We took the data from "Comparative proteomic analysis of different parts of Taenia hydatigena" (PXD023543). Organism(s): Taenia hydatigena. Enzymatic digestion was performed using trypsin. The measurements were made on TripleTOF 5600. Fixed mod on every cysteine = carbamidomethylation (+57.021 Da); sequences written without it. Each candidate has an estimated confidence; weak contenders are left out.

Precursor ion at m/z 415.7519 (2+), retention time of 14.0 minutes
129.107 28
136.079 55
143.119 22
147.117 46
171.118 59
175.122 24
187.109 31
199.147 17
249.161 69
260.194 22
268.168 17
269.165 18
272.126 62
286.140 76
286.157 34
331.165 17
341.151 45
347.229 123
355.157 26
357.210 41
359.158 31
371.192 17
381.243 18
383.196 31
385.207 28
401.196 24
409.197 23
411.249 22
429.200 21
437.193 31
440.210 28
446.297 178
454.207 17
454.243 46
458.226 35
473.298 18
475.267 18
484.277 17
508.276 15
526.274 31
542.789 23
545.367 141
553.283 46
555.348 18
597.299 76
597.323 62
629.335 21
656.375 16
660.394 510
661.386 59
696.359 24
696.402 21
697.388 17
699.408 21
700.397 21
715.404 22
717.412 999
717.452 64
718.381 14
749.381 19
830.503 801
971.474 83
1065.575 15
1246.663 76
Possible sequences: {"LGDVVSIK": "99%"}
Mods: none; Matched intensity: 66%; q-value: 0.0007
Peak labels: a2 at 143.119 | internal VS at 187.109 | y2 at 260.194 | internal GDV at 272.126 | b3 at 286.140 | y3 at 347.229 | a4 at 357.210 | internal GDVV at 371.192 | b4 at 385.207 | y4 at 446.297 | b5 at 484.277 | y5 at 545.367 | y6 at 660.394 | y7-H2O at 699.408 | y7 at 717.412 | precursor at 830.503